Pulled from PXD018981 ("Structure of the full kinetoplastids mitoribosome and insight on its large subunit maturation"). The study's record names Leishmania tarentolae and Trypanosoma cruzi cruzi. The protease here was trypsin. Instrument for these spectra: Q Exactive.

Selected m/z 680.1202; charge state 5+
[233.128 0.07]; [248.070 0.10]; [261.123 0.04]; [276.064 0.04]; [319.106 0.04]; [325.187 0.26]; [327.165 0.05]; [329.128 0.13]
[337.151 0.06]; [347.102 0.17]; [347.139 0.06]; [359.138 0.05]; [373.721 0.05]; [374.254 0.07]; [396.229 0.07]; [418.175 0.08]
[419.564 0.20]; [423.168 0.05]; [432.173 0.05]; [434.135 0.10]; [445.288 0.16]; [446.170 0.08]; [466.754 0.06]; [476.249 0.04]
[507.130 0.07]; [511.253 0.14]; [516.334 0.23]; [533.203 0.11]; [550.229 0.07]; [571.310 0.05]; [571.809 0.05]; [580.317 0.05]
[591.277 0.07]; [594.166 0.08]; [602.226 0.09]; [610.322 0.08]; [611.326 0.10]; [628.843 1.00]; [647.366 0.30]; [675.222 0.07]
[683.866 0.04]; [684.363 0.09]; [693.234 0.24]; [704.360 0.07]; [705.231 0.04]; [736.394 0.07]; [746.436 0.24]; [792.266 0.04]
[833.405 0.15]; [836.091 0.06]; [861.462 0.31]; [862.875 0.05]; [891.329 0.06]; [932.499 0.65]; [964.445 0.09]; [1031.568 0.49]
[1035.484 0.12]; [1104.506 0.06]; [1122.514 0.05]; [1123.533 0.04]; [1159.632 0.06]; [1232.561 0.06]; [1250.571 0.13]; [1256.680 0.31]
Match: VSC(+57.02)ADC(+57.02)PTPYSKDIEMASQPQVADVMAAAKR
Confidence: almost certain, 99%
Mass error: +0.8 ppm
Intensity explained: 78%
Bonds covered: 15 of 30
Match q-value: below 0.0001
Measured neutral mass: 3395.565 Da
Residues the ladder does not order: V1-C3, P7-T8, P9-A17, S18-Q19, M26-A27, A29-R31
Peak annotations: 233.13 int PY-CO, 248.07 int SC(+57.02), 261.12 int PY, 276.06 int DC(+57.02), 319.11 int SC(+57.02)A, 325.19 int PQV, 329.13 b3-H2O, 347.10 int C(+57.02)AD, 347.14 b3, 359.14 int C(+57.02)PT, 373.72 y7++, 374.25 y3, 418.18 b4, 419.56 y12+++, 434.14 int SC(+57.02)AD, 445.29 y4, 466.75 y9++, 476.25 int PYSK, 507.13 int C(+57.02)ADC(+57.02), 511.25 int PQVAD, 533.20 b5, 571.31 y11-H2O++, 571.81 y11-NH3++, 580.32 y11++, 591.28 int PYSKD, 610.32 int PQVADV, 628.84 y12++, 647.37 y6, 675.22 b6-H2O, 683.87 y13-H2O++, 684.36 y13-NH3++, 693.23 b6, 704.36 int PYSKDI, 736.39 y14++, 746.44 y7, 836.09 y23+++, 861.46 y8, 891.33 b8, 932.50 y9, 1031.57 y10, 1159.63 y11, 1256.68 y12